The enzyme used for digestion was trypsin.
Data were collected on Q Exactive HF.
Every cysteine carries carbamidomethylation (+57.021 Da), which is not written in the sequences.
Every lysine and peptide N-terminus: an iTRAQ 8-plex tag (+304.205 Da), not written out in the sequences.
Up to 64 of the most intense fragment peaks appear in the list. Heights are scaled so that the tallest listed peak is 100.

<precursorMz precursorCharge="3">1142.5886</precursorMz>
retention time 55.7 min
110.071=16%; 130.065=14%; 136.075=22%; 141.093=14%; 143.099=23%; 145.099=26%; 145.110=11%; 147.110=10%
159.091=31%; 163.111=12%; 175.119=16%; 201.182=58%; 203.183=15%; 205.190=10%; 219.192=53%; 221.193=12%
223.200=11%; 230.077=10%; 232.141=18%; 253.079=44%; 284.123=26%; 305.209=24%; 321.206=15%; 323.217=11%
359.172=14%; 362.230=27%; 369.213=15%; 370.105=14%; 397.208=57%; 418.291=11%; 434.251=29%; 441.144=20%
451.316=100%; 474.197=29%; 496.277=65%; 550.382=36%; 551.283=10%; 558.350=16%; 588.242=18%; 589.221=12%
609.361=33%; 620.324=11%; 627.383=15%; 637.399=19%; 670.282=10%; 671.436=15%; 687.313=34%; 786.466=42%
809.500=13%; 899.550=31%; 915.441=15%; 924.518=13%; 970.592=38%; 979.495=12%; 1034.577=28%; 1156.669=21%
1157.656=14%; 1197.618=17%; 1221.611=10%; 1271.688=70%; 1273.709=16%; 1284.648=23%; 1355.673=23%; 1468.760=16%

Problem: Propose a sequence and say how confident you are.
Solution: GPVLDIAWDPFNDNVIASGSEDCVVK - 0.99

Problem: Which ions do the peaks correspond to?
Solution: 451.316 [y1], 1271.688 [b9], 786.466 [b5], 970.592 [b7], 550.382 [y2], 687.313 [internal-PFNDNV], 609.361 [internal-PVLDIA], 159.091 [W immonium], 899.550 [b6], 474.197 [internal-DPFN], 362.230 [b1], 1355.673 [y10], 1284.648 [y9], 1156.669 [b8], 588.242 [internal-PFNDN], 1197.618 [y8], 1468.760 [y11], 558.350 [b3], 671.436 [b4], 359.172 [internal-PFN], 809.500 [y4], 924.518 [y5]

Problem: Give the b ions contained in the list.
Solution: b1, b3, b4, b5, b6, b7, b8 and b9.

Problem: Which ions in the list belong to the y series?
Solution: y1, y2, y4, y5, y8, y9, y10 and y11.

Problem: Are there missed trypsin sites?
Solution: Missed sites: 0.